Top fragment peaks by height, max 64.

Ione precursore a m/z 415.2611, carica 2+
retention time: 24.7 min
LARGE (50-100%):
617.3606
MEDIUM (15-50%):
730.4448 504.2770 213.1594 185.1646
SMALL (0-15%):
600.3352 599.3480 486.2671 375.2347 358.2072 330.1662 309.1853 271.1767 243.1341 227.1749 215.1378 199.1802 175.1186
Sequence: VLLESLR
Posterior probability: 99%
Mods: none
Backbone bonds with an ion: 5 of 6
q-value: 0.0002
From protein: Cytidyltransferase-related domain protein (Amuc_1591, B2ULM4)
Residues: 58-64
Observed mass: 828.508 Da
Order taken from the database: S5-L6
Identified fragments: y1 175.1186, a2 185.1646, int(LL-CO) 199.1802, b2 213.1594, int(LE-CO) 215.1378, int(LL) 227.1749, int(LE) 243.1341, y2-NH3 271.1767, y5²⁺ 309.1853, int(LES) 330.1662, y3-NH3 358.2072, y3 375.2347, y4-H2O 486.2671, y4 504.2770, y5-H2O 599.3480, y5-NH3 600.3352, y5 617.3606, y6 730.4448

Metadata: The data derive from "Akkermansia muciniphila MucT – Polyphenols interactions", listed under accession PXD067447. The sample under study is from Akkermansia muciniphila ATCC BAA-835. Sample conditions: strain: MucT (ATCC BAA-835); material: cells; medium: basal medium; treatment: vehicle control; time: 21 h. Digestion of the proteins employed trypsin. MS instrument: Orbitrap Exploris 480 | fragmentation: HCD.